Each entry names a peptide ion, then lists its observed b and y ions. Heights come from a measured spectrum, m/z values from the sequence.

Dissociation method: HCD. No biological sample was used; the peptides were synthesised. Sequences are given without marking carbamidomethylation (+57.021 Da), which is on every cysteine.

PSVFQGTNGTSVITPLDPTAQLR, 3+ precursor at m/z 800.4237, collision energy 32
```text
    175.119;0.09 y1
    185.092;0.07 b2
    284.160;0.05 b3
    288.203;0.02 y2
    343.203;0.05 y6++
    431.229;0.10 b4
    487.299;0.06 y4
    505.785;0.30 y9++
    556.309;0.09 y10++
    559.287;0.21 b5
    588.346;0.01 y5
    616.309;0.02 b6
    685.399;0.77 y6
    717.357;0.04 b7
    800.426;1.00 y7
    831.400;0.03 b8
    888.421;0.04 b9
    913.510;0.08 y8
    989.469;0.01 b10
    1010.563;0.86 y9
    1058.555;0.01 y20++
    1076.501;0.03 b11
    1111.611;0.22 y10
    1175.569;0.06 b12
    1224.695;0.08 y11
    1288.653;0.01 b13
    1323.763;0.01 y12
    1389.701;0.02 b14
```

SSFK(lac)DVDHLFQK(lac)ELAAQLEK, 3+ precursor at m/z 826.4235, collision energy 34
```text
    147.113;0.56 y1
    175.071;0.27 b2
    276.155;0.36 y2
    330.190;0.04 y6++
    389.239;0.63 y3
    494.722;0.05 b8++
    517.298;0.28 y4
    522.256;0.14 b4
    551.311;0.04 y9++
    588.335;0.79 y5
    637.283;0.10 b5
    659.372;1.00 y6
    772.456;0.91 y7
    788.886;0.10 b12++
    813.946;0.07 y13++
    851.378;0.07 b7
    853.407;0.06 b13++
    871.460;0.10 y14++
    901.499;0.70 y8
    920.994;0.06 y15++
    978.507;0.27 y16++
    988.437;0.20 b8
    1078.565;0.18 y17++
    1101.521;0.28 b9
    1101.615;0.45 y9
    1152.099;0.08 y18++
    1229.674;0.16 y10
    1248.589;0.33 b10
    1376.648;0.28 b11
    1489.826;0.10 y12
```

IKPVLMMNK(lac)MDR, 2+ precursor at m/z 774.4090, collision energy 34
```text
    175.119;0.14 y1
    242.186;0.06 b2
    290.146;0.02 y2
    339.239;0.01 b3
    421.186;0.03 y3
    433.697;0.01 y6++
    438.307;0.02 b4
    499.217;0.01 y7++
    555.759;0.01 y8++
    621.302;0.04 y4
    653.819;0.08 y10++
    717.867;0.06 y11++
    735.345;0.11 y5
    866.386;0.26 y6
    927.515;0.01 b8
    997.426;0.42 y7
    1110.510;0.63 y8
    1209.579;0.17 y9
    1306.632;1.00 y10
    1434.727;0.01 y11
```

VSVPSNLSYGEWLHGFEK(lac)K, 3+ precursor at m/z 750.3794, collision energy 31
```text
    147.113;1.00 y1
    187.108;0.95 b2
    286.176;0.02 b3
    312.174;0.01 y4++
    347.229;0.44 y2
    409.214;0.05 y6++
    476.271;0.14 y3
    558.795;0.01 y8++
    623.340;0.11 y4
    651.828;0.08 y10++
    680.361;0.48 y5
    733.359;0.31 y11++
    776.875;0.36 y12++
    784.420;0.04 b8
    785.388;0.01 b14++
    817.420;0.68 y6
    833.417;0.08 y13++
    890.439;0.25 y14++
    930.504;0.43 y7
    933.955;0.42 y15++
    982.481;0.83 y16++
    1075.531;0.01 y18++
    1116.584;0.16 y8
    1133.547;0.02 b11
    1302.648;0.32 y10
    1465.711;0.08 y11
    1552.743;0.13 y12
    1665.827;0.08 y13
```

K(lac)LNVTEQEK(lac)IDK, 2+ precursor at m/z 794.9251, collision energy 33
```text
    147.113;0.46 y1
    262.140;0.41 y2
    314.207;0.78 b2
    375.224;0.34 y3
    428.250;0.97 b3
    527.319;0.25 b4
    531.769;0.22 y8++
    575.340;0.22 y4
    704.383;0.09 y5
    832.441;0.42 y6
    961.484;0.56 y7
    1062.531;1.00 y8
    1161.600;0.26 y9
    1275.643;0.86 y10
    1388.727;0.16 y11
```

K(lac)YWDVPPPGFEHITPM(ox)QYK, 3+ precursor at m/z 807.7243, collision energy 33
```text
    147.113;0.18 y1
    310.176;0.16 y2
    364.187;0.42 b2
    438.235;0.04 y3
    550.266;0.26 b3
    585.270;0.03 y4
    665.293;0.33 b4
    682.323;0.24 y5
    732.353;0.25 y12++
    763.359;0.10 b12++
    764.361;0.13 b5
    780.879;0.64 y13++
    783.371;0.16 y6
    829.406;1.00 y14++
    861.414;0.04 b6
    878.940;0.04 y15++
    896.455;0.05 y7
    958.467;0.05 b7
    1029.493;0.04 y17++
    1162.556;0.04 y9
    1366.646;0.04 y11
    1463.699;0.18 y12
    1560.752;0.14 y13
    1657.804;0.05 y14
```

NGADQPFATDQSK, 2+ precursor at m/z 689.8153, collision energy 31
```text
    147.113;1.00 y1
    172.072;0.15 b2
    234.145;0.04 y2
    243.109;0.09 b3
    358.136;0.10 b4
    362.203;0.02 y3
    447.222;0.07 y8++
    477.230;0.04 y4
    486.194;0.02 b5
    511.251;0.01 y9++
    578.278;0.06 y5
    583.247;0.02 b6
    649.315;0.06 y6
    730.315;0.01 b7
    796.384;0.04 y7
    893.436;0.22 y8
    902.400;0.01 b9
    1017.427;0.01 b10
    1207.559;0.01 y11
```

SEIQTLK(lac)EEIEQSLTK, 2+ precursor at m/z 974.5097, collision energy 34
```text
    147.113;0.22 y1
    217.082;1.00 b2
    248.160;0.29 y2
    330.166;0.48 b3
    361.245;0.20 y3
    448.277;0.37 y4
    458.225;0.13 b4
    559.272;0.10 b5
    576.335;0.24 y5
    672.356;0.05 b6
    705.378;0.47 y6
    818.462;0.26 y7
    947.504;0.37 y8
    1076.547;0.68 y9
    1276.663;0.80 y10
    1389.747;0.31 y11
    1490.795;0.46 y12
    1618.853;0.06 y13
```

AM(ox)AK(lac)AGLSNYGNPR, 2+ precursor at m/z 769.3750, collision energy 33
```text
    175.119;0.33 y1
    219.080;0.33 b2
    272.172;0.20 y2
    290.117;0.22 b3
    443.236;0.11 y4
    720.342;0.13 y6
    807.374;0.42 y7
    920.458;0.09 y8
    977.480;0.92 y9
    1048.517;1.00 y10
    1248.633;0.23 y11
    1319.670;0.47 y12
```

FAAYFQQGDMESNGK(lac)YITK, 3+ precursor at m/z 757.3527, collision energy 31
```text
    147.113;0.50 y1
    219.113;1.00 b2
    248.160;0.75 y2
    290.150;0.65 b3
    361.245;0.32 y3
    391.226;0.04 y6++
    448.248;0.05 y7++
    453.213;0.26 b4
    491.764;0.03 y8++
    524.308;0.62 y4
    600.282;0.25 b5
    621.805;0.02 y10++
    724.424;0.17 y5
    728.340;0.15 b6
    771.859;0.03 y13++
    781.445;0.43 y6
    856.399;0.19 b7
    895.488;0.36 y7
    909.422;0.02 y15++
    913.420;0.01 b8
    982.520;0.66 y8
    1028.447;0.30 b9
    1111.563;0.27 y9
    1159.488;0.07 b10
    1242.604;0.15 y10
    1288.530;0.01 b11
    1357.630;0.01 y11
    1375.562;0.04 b12
    1414.652;0.09 y12
    1542.710;0.04 y13
    1546.627;0.03 b14
```